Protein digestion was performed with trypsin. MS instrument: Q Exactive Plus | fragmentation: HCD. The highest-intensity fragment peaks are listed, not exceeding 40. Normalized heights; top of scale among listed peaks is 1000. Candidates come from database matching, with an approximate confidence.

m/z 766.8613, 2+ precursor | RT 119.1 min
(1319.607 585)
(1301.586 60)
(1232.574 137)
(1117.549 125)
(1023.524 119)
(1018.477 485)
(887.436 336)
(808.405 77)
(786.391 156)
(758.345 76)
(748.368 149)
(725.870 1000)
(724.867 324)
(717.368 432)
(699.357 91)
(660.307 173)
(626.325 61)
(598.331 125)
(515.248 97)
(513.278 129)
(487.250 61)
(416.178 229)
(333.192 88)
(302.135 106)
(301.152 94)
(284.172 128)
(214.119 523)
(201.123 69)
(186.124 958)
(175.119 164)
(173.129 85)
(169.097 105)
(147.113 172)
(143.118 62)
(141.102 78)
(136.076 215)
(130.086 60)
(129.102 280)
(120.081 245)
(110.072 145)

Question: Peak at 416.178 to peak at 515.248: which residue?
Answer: A residue mass of 99.068, that of valine (V), matches the observed gap of 99.070.

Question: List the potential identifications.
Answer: NVSDVMTSWTQHK
Confidence: 99%

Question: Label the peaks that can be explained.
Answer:
186.124 a2
1319.607 y11
214.119 b2
1018.477 y8
887.436 y7
129.102 y1-H2O
416.178 b4
660.307 y11++
147.113 y1
786.391 y6
110.072 H immonium
1232.574 y10
513.278 y4
284.172 y2
1117.549 y9
302.135 internal VSD
515.248 b5
301.152 b3
699.357 y5
758.345 prec-NH3++
487.250 a5
1301.586 y11-H2O
130.086 y1-NH3

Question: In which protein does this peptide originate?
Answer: Puromycin-sensitive aminopeptidase (Psa-RC, E8NH92), residues 652 to 664 (not unique: other genes encoding it, 3).

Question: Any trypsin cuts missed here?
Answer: No missed sites.

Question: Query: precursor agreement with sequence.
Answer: Theoretical m/z = 766.8617, thus error = -0.6 ppm.